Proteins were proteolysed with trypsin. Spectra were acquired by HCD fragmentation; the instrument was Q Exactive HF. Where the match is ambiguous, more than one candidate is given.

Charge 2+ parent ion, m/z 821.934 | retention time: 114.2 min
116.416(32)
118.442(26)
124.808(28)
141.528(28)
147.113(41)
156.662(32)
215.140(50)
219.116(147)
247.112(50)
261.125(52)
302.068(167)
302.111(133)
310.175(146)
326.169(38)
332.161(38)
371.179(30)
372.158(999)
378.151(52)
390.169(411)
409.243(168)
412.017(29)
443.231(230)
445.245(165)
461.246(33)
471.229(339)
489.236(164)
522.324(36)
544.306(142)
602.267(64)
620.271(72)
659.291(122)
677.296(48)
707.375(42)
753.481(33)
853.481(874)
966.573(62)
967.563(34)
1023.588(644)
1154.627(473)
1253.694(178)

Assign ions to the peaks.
[(147.113, "y(1)"), (310.175, "y(2)"), (409.243, "y(3)"), (522.324, "y(4)"), (853.481, "y(7)"), (966.573, "y(8)"), (1023.588, "y(9)"), (1154.627, "y(10)"), (1253.694, "y(11)"), (390.169, "b(3)"), (489.236, "b(4)"), (620.271, "b(5)"), (677.296, "b(6)"), (326.169, "b(3)-CH4SO"), (372.158, "b(3)-H2O"), (471.229, "b(4)-H2O"), (602.267, "b(5)-H2O"), (659.291, "b(6)-H2O"), (215.140, "a(2)"), (219.116, "internal M[Oxidation]V-CO"), (247.112, "internal M[Oxidation]V"), (261.125, "internal LM[Oxidation]"), (332.161, "internal PSF"), (378.151, "internal M[Oxidation]VM"), (445.245, "internal IPSF"), (707.375, "internal PSFIVY")]

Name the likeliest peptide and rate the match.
{"ELM[Oxidation]VMGIPSFIVYK": "99%"}

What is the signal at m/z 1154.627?
m/z 1154.627 = y(10); the last 10 residues (MGIPSFIVYK), charge 1+.

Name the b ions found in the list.
b3, b4, b5 and b6.

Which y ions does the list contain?
y1, y2, y3, y4, y7, y8, y9, y10 and y11.